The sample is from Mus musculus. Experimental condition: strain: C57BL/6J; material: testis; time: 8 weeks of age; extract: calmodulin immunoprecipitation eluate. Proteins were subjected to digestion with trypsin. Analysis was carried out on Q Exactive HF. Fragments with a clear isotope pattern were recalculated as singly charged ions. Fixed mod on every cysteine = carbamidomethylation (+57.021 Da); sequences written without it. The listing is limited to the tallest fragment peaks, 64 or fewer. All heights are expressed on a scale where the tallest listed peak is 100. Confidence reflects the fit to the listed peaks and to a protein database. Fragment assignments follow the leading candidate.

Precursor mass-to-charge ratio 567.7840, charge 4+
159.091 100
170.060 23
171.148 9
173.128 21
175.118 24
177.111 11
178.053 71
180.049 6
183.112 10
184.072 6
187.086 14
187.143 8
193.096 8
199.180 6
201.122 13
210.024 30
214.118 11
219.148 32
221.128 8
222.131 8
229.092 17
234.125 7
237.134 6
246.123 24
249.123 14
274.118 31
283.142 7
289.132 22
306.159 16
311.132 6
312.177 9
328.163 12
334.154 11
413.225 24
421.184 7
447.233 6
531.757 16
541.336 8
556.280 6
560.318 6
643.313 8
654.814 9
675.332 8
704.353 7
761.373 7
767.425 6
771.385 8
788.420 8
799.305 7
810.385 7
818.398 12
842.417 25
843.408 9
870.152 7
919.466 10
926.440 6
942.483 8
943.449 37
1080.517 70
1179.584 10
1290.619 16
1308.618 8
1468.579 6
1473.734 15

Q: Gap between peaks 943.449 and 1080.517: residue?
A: A difference of 137.068 is observed; it matches histidine (H), residue mass 137.059.

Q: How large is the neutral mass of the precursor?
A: Taking the proton mass 1.00728 off the m/z and then multiplying by 4 gives 2267.107 Da.

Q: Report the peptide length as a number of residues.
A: Residue count: 19.

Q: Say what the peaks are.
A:
mz,ion
175.12,y1 +R
312.18,y2 +H
413.23,y3 +T
643.31,y5 +TQ[Deamidated]
771.39,y6 +Q
842.42,y7 +A
943.45,y8 +T
1080.52,y9 +H
1179.58,y10 +V
1308.62,y11 +E
654.81,y11++
704.35,y12++ +V
761.37,y13++ +N
818.40,y14++ +N
201.12,b2 +IS
926.44,y8-NH3
531.76,y9-H2O++
1290.62,y11-H2O
183.11,b2-H2O
843.41,b7-H2O
942.48,b8-H2O
173.13,a2
214.12,int(VN)
229.09,int(NN)
237.13,int(VH)
246.12,int(SW-CO)
274.12,int(SW)
306.16,int(WF-CO)
328.16,int(VNN)
334.15,int(WF)
421.18,int(SWF)
159.09,imm. W

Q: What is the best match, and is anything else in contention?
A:
1. ISWFVNNVEVHTAQTQ[Deamidated]THR | 0.90

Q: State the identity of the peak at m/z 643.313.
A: The peak at m/z 643.313 is y5: the last 5 residues (TQTHR), charge 1+.

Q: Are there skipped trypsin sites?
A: None present.